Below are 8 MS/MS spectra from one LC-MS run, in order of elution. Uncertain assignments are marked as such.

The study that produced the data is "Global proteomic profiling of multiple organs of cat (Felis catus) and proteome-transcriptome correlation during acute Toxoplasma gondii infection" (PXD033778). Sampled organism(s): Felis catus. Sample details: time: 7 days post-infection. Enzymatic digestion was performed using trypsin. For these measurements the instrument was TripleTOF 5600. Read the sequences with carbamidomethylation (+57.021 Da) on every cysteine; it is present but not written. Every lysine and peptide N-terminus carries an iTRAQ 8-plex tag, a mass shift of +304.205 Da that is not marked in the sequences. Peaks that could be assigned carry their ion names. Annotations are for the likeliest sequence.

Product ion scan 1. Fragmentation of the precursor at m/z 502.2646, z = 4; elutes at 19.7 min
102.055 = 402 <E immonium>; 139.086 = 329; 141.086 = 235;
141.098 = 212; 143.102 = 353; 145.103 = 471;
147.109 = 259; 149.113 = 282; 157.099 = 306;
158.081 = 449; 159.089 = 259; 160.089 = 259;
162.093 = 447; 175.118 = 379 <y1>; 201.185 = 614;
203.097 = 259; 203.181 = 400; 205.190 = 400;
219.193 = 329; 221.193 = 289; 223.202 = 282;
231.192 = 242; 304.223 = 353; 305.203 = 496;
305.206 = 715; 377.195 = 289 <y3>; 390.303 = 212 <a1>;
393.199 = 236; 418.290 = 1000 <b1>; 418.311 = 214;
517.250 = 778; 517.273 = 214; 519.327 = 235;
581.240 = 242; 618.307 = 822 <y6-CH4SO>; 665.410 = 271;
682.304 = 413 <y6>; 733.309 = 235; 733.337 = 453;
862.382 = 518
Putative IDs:
#1 LTEKEDTGM(ox)AMR: 70%
#2 LTEKEDTGMAM(ox)R: 15%

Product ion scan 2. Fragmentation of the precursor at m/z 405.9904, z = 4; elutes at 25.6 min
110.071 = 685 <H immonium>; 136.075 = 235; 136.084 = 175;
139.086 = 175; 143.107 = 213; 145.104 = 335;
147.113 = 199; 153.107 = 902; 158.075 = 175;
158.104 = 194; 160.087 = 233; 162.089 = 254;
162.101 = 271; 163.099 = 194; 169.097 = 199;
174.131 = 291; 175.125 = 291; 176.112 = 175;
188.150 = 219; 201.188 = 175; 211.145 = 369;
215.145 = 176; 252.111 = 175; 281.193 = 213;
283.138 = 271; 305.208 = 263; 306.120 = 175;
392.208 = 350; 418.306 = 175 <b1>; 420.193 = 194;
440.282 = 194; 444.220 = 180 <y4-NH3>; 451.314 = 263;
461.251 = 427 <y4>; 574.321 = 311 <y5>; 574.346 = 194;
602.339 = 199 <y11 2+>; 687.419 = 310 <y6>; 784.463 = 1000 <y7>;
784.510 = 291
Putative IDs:
#1 LPANHPLLTGQR: 90%

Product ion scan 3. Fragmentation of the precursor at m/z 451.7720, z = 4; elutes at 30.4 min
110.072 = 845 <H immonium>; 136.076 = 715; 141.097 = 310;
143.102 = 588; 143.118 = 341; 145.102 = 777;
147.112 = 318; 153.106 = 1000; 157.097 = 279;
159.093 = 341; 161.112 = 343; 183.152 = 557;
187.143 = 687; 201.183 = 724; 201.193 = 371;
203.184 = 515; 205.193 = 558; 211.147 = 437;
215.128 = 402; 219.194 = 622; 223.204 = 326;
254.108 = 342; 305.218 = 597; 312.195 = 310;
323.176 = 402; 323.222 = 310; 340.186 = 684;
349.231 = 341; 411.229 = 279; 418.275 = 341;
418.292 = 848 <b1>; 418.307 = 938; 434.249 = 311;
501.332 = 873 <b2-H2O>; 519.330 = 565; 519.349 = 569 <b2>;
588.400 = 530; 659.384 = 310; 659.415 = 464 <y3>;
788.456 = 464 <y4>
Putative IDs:
#1 LTISSPLEAHK: 90%

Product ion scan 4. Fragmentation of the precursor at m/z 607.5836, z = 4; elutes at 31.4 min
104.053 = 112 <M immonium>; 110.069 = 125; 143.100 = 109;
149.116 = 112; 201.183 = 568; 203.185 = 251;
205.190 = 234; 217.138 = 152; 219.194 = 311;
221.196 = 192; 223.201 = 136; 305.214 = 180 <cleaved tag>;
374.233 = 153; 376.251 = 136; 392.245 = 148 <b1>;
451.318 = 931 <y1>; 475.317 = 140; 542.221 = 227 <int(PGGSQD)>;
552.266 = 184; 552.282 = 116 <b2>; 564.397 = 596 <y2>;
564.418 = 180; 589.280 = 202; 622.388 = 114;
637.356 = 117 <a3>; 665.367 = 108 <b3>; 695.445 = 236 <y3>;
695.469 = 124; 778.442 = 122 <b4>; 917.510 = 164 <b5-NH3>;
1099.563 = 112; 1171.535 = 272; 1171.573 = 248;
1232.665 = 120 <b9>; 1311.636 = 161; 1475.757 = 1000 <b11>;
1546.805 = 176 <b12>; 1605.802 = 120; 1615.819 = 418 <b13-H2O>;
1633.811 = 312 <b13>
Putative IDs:
#1 SCILRPGGSQDASVMLK: 99%

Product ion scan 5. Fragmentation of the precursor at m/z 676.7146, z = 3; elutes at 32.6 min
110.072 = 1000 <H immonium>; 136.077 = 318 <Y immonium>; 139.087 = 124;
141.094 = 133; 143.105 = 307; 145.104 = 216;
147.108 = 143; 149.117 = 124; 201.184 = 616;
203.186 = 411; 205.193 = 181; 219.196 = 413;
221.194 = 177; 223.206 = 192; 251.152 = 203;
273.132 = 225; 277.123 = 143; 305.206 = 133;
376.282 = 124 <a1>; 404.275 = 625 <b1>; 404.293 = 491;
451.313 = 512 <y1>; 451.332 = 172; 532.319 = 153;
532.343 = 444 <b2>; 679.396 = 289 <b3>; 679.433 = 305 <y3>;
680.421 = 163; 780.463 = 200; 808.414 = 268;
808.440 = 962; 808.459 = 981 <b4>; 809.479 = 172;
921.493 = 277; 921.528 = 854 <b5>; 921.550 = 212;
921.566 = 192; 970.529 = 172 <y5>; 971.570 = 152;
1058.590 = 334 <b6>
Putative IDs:
#1 VQFELHYQEVK: 99%

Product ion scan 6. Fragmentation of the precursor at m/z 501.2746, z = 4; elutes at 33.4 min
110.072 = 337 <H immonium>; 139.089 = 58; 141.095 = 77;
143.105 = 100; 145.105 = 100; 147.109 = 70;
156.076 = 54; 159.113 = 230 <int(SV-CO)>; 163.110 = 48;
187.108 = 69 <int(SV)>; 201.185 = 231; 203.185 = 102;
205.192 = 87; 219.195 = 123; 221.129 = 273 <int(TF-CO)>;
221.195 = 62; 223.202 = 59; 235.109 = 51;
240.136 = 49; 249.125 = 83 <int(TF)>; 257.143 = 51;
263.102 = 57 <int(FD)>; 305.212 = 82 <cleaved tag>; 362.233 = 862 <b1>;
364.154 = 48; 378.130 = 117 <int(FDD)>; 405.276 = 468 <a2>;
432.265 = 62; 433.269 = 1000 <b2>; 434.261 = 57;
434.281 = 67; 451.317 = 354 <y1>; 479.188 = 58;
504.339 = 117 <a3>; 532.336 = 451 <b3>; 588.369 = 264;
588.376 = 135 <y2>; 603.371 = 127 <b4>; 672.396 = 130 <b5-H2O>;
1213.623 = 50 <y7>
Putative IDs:
#1 GAVASVTFDDFHK: 99%

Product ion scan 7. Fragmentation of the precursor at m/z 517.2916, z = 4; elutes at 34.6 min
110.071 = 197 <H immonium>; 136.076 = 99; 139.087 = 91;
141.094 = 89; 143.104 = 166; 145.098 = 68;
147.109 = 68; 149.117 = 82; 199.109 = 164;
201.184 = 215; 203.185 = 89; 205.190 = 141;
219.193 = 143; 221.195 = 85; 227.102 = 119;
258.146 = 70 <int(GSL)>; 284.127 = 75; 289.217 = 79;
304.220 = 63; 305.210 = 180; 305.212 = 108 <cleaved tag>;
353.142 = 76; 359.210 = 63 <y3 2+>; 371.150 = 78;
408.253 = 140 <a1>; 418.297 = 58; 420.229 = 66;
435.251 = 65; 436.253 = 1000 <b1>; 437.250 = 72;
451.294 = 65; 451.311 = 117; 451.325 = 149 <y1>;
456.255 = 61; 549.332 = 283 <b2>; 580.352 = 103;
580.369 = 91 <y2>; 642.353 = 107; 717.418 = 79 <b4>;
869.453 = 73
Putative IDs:
#1 MIAPEGSLVFHEK: 99%

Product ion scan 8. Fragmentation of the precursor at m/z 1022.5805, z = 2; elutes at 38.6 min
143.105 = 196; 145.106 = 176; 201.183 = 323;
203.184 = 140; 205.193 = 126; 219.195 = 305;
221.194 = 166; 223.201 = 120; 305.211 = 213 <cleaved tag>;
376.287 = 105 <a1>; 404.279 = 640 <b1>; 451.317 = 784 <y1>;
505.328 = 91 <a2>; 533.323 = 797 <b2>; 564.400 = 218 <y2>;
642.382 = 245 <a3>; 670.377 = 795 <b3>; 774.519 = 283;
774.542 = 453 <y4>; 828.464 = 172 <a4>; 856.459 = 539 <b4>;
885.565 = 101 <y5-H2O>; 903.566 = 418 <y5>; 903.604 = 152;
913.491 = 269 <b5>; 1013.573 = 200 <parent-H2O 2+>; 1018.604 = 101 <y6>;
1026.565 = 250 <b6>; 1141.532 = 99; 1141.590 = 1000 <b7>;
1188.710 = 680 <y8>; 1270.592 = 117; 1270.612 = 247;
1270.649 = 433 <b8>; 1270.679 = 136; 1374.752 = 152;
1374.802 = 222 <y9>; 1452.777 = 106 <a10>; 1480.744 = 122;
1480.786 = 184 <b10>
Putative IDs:
#1 VEHWGLDEPLLK: 99%